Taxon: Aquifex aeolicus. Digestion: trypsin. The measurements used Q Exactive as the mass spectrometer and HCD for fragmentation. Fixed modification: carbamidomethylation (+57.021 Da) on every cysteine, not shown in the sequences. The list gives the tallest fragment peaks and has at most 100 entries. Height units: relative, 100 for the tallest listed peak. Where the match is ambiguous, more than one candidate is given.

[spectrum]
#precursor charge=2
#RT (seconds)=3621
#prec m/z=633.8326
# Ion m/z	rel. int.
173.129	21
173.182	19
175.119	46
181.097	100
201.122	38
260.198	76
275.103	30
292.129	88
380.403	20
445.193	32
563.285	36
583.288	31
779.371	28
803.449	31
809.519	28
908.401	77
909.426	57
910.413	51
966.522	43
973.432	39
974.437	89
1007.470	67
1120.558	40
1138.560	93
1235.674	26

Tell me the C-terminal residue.
It is lysine (K).

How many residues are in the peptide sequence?
Peptide length = 11 residues.

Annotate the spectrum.
y2 at 260.198, int VSEE at 445.193, b5 at 563.285, b7 at 779.371, y7 at 803.449, b8 at 908.401, y8 at 966.522, b9 at 1007.470, b10 at 1120.558, y10 at 1138.560

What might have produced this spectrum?
KGDYVSEEVLK [very strong, 99%]

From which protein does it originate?
Potassium channel protein (kch, O67715), residues 290 to 300.